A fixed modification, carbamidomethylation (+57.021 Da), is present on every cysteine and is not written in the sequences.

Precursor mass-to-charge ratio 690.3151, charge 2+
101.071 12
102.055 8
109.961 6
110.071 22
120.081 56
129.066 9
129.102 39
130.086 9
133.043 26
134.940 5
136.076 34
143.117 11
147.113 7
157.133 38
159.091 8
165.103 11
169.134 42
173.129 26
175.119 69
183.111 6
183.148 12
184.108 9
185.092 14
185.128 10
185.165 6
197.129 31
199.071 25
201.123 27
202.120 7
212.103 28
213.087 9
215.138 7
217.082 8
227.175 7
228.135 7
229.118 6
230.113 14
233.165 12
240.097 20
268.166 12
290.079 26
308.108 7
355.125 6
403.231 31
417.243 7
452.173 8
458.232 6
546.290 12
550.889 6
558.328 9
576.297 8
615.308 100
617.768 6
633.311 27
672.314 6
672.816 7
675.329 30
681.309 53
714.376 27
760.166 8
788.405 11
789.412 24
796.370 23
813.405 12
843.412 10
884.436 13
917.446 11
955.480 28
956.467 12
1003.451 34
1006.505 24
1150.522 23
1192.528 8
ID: QTFCEVPDLDR
ID confidence: very high
PTMs: only the fixed ones
Calculated monoisotopic mass: 1378.6187 Da
Share of listed intensity explained: 38%
Bonds covered: 7 of 10
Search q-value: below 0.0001
Protein match: DNA ligase 1 (Lig1, P37913)
Residues: 503-513
Species: Mus musculus
Observed mass: 1378.616 Da
Peak identities: 615.31 -> y5+; 175.12 -> y1+; 120.08 -> imm(F); 681.31 -> precursor-H2O++; 1003.45 -> y8+; 403.23 -> y3+; 212.10 -> b2-H2O+; 714.38 -> y6+; 133.04 -> imm(C(cam)); 1150.52 -> y9+; 230.11 -> b2+; 101.07 -> a1+; 843.41 -> y7+; 213.09 -> b2-NH3+; 102.06 -> imm(E); 202.12 -> a2+; 617.77 -> y10-NH3++

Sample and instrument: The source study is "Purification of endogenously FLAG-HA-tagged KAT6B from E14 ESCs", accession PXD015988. organism=Mus musculus. Experimental condition: strain: E14 embryonic stem cells; material: nuclear extract; genotype: endogenous N-terminal FLAG-HA-tagged Kat6b; treatment: FLAG affinity purification, bait KAT6B; extract: anti-FLAG pull-down eluate, in-gel trypsin digest. Digestion protease: trypsin. Which instrument and fragmentation? Orbitrap Fusion Lumos and HCD.